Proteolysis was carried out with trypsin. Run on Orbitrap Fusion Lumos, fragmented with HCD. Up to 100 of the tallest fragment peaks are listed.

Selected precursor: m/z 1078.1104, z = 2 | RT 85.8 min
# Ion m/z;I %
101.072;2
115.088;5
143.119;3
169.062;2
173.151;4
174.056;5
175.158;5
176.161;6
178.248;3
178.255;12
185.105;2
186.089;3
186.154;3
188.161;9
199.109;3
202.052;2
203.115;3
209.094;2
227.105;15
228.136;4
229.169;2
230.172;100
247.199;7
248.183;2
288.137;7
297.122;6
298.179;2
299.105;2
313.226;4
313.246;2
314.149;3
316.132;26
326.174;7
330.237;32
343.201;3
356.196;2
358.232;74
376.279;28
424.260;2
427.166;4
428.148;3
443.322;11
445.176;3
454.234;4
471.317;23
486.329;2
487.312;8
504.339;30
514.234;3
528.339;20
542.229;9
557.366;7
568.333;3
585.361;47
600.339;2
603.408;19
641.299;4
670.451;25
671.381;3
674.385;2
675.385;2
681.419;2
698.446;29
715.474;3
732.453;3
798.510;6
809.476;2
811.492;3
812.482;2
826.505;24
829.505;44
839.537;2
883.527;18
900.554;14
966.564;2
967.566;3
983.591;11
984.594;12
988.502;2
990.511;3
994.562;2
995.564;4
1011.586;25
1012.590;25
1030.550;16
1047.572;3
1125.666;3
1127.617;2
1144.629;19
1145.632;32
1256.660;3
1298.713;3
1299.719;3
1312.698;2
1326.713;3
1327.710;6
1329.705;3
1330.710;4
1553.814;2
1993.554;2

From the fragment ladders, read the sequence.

Precursor m/z = 1078.1104, charge = 2+, neutral mass = 2154.206 Da.

y ladder, read from the C-terminal end, beginning with water plus a proton (19.018):
y1 376.279: +357.261 = K(+229.16)
y2 504.339: +128.060 = Q
y3 603.408: +99.069 = V
y4 732.453: +129.045 = E
y5 829.505: +97.052 = P
y(n) 1047.572: +218.067 = maybe A + M(+15.99), or M + S; order not shown
y(n) 1144.629: +97.057 = P
y(n) 1329.705: +185.076 = maybe A + N, or G + Q; order not shown
MH+ minus the last y ion: 825.51 = an open gap

b series read N-terminus first; origin at a proton (1.007):
b1 358.232: +357.225 = Q with the terminal +229.16
b2 471.317: +113.085 = L/I
b3 528.339: +57.022 = G
b4 585.361: +57.022 = G
b5 698.446: +113.085 = L/I
b6 826.505: +128.059 = Q
b7 883.527: +57.022 = G
b8 1011.586: +128.059 = Q
b10 1326.713: +315.127 = maybe E + W; order not shown

Together the steps give (tmt)-QLGGLQGQP[218.067 Da]PEVQK(tmt), with each open stretch written as its mass. Leu and Ile weigh the same, so both are written L.

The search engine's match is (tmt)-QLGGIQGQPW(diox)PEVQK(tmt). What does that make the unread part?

218.067 = W(diox) (calculated 218.069)
The peptide's calculated mass is 2154.184 Da.

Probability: 90%
Fragment annotation: Q immonium at 101.07 | int. QG at 186.09 | int. PE-CO at 199.11 | int. PE-H2O at 209.09 | int. PE at 227.11 | int. VQ at 228.14 | whole tag at 230.17 | int. PW(diox)-CO at 288.14 | int. QGQ at 314.15 | int. PW(diox) at 316.13 | int. PEV at 326.17 | a1 at 330.24 | int. GGIQ at 356.20 | b1 at 358.23 | y1 at 376.28 | int. W(diox)PE-H2O at 427.17 | a2 at 443.32 | int. W(diox)PE at 445.18 | int. PEVQ at 454.23 | b2 at 471.32 | y2-H2O at 486.33 | y2-NH3 at 487.31 | y2 at 504.34 | b3 at 528.34 | int. PW(diox)PE at 542.23 | a4 at 557.37 | b4-NH3 at 568.33 | b4 at 585.36 | y3 at 603.41 | int. PW(diox)PEV at 641.30 | a5 at 670.45 | b5-NH3 at 681.42 | b5 at 698.45 | y4 at 732.45 | a6 at 798.51 | b6-NH3 at 809.48 | y5-H2O at 811.49 | y5-NH3 at 812.48 | b6 at 826.51 | y5 at 829.51 | b7 at 883.53 | a8 at 983.59 | a8 iso1 at 984.59 | b8-NH3 at 994.56 | b8 at 1011.59 | b8 iso1 at 1012.59 | y6-NH3 at 1030.55 | y6 at 1047.57 | y7 at 1144.63 | a10 at 1298.71 | a10 iso1 at 1299.72 | b10 at 1326.71 | y9 at 1329.71 | y9 iso1 at 1330.71